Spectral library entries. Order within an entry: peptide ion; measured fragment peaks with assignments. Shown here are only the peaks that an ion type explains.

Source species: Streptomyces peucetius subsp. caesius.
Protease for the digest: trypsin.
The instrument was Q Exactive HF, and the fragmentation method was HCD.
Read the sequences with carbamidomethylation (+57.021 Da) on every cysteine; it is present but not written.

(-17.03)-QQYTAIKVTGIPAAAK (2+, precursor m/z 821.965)
129.102 (40) <y1-H2O>
130.086 (18) <y1-NH3>
136.076 (35) <immonium Y>
147.113 (23) <y1>
169.097 (22) <int PA>
218.150 (26) <y2>
240.100 (14) <b2>
240.135 (30) <int PAA>
289.188 (21) <y3>
311.171 (19) <int PAAA>
403.160 (15) <b3>
457.277 (100) <y5>
486.199 (82) <b4-H2O>
504.211 (27) <b4>
557.236 (74) <b5-H2O>
575.249 (33) <b5>
627.380 (11) <y7>
688.332 (15) <b6>
728.430 (31) <y8>
827.497 (30) <y9>
915.491 (13) <b8>
955.594 (35) <y10>
1068.683 (17) <y11>
Match probability: 99%

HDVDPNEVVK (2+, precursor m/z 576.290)
84.082 (18) <immonium K-NH3>
102.056 (9) <immonium E>
110.072 (100) <immonium H>
129.102 (23) <y1-H2O>
130.087 (20) <y1-NH3>
147.113 (22) <y1>
212.103 (9) <int PN>
246.182 (19) <y2>
253.093 (57) <b2>
334.151 (14) <b3-H2O>
341.148 (15) <int PNE>
345.248 (7) <y3>
352.161 (6) <b3>
440.214 (13) <int PNEV>
456.171 (7) <int DPNE>
467.190 (39) <b4>
678.290 (10) <b6>
685.391 (40) <y6>
800.427 (8) <y7>
807.327 (28) <b7>
906.394 (12) <b8>
1014.508 (7) <y9>
Match probability: 99%

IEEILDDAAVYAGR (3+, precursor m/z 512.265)
136.076 (30) <immonium Y>
158.093 (12) <y1-NH3>
175.119 (23) <y1>
215.116 (6) <y2-NH3>
215.139 (20) <a2>
229.119 (5) <int LD>
231.061 (7) <int DD>
232.140 (10) <y2>
243.134 (24) <b2>
259.092 (8) <int EE>
286.151 (11) <y3-NH3>
303.177 (38) <y3>
344.146 (6) <int LDD>
372.177 (25) <b3>
449.214 (7) <y4-NH3>
457.269 (8) <a4>
466.244 (100) <y4>
485.261 (15) <b4>
565.311 (51) <y5>
636.347 (29) <y6>
828.398 (9) <b7>
Match probability: 99%

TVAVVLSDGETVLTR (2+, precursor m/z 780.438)
143.118 (18) <int VA-CO>
171.113 (18) <int VA>
173.129 (64) <a2>
175.119 (24) <y1>
199.145 (7) <int VV>
201.124 (88) <b2>
254.150 (8) <b3-H2O>
270.182 (20) <int VAV>
272.161 (100) <b3>
276.167 (8) <y2>
343.235 (20) <a4>
353.219 (21) <b4-H2O>
371.230 (44) <b4>
389.251 (10) <y3>
452.286 (10) <b5-H2O>
470.298 (9) <b5>
589.368 (17) <y5>
775.433 (44) <y7>
890.462 (27) <y8>
977.490 (80) <y9>
1090.572 (81) <y10>
1189.641 (59) <y11>
1288.705 (11) <y12>
1359.745 (13) <y13>
Match probability: 99%

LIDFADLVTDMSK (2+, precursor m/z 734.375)
120.081 (12) <immonium F>
129.103 (9) <y1-H2O>
130.086 (4) <y1-NH3>
147.113 (5) <y1>
183.114 (2) <int VT-H2O>
199.181 (100) <a2>
201.123 (5) <int VT>
216.135 (3) <y2-H2O>
227.176 (23) <b2>
229.118 (8) <int ID>
234.145 (11) <y2>
235.107 (16) <int DF-CO>
263.103 (11) <int DF>
300.156 (4) <int ADL>
316.151 (3) <int VTD>
328.186 (3) <int DLV>
334.140 (17) <int DFA>
342.203 (27) <b3>
365.186 (14) <y3>
376.187 (4) <int IDF>
447.224 (3) <int IDFA>
449.168 (10) <int DFAD>
480.214 (11) <y4>
581.261 (30) <y5>
680.326 (14) <y6>
793.413 (12) <y7>
908.436 (17) <y8>
979.478 (18) <y9>
1126.546 (11) <y10>
1241.576 (29) <y11>
Match probability: 99%

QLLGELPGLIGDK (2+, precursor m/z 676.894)
129.103 (14) <y1-H2O>
130.087 (11) <y1-NH3>
147.113 (17) <y1>
171.113 (9) <int LG>
187.072 (21) <int GE>
214.155 (74) <a2>
224.140 (36) <b2-H2O>
242.150 (28) <b2>
268.166 (21) <int LPG>
286.140 (11) <int IGD>
300.156 (30) <int LGE>
319.161 (30) <y3>
338.208 (29) <b3-NH3>
355.235 (17) <b3>
381.251 (13) <int LPGL>
395.229 (13) <b4-NH3>
432.246 (26) <y4>
523.286 (13) <b5-H2O>
553.298 (18) <int PGLIGD>
667.886 (10) <precursor-H2O^2+>
668.386 (10) <precursor-NH3^2+>
681.392 (13) <y7-H2O>
699.404 (100) <y7>
812.486 (26) <y8>
998.544 (29) <y10>
1111.641 (24) <y11>
Match probability: 99%